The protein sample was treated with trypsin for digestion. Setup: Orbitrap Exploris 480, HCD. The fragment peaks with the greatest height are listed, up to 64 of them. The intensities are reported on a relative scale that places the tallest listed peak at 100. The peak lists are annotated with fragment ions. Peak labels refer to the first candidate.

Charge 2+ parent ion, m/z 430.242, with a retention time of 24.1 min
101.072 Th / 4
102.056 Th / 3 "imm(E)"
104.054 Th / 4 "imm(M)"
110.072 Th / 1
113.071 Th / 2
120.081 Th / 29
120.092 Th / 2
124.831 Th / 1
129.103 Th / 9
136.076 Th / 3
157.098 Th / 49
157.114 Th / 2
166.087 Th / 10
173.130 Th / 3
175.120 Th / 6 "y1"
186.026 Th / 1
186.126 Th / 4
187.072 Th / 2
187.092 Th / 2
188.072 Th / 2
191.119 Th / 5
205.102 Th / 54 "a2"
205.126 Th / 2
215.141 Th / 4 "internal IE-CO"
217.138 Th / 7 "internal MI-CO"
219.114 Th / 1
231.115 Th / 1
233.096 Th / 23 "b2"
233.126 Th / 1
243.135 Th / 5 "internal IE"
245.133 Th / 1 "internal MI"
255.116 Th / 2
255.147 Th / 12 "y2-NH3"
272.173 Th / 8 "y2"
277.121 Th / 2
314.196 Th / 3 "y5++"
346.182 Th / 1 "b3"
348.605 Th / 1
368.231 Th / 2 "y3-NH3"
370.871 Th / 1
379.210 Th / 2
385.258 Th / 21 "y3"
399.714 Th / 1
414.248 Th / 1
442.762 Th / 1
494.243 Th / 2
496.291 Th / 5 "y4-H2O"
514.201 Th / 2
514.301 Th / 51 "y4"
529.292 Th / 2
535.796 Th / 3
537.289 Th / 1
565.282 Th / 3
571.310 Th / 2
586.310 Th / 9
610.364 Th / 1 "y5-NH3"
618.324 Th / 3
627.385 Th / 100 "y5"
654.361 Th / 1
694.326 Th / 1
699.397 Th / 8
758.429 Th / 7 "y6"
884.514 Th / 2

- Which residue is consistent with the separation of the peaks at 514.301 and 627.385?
  A gap of 113.084 fits leucine or isoleucine (L/I), residue mass 113.084.

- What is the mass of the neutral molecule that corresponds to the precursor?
  858.469 Da = 2 × (m/z − 1.00728).

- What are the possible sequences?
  {"TMIEIPR": "near certain, 99%"}

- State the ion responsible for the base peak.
  The signal at m/z 627.385 corresponds to y5, namely the last 5 residues (IEIPR), charge 1+.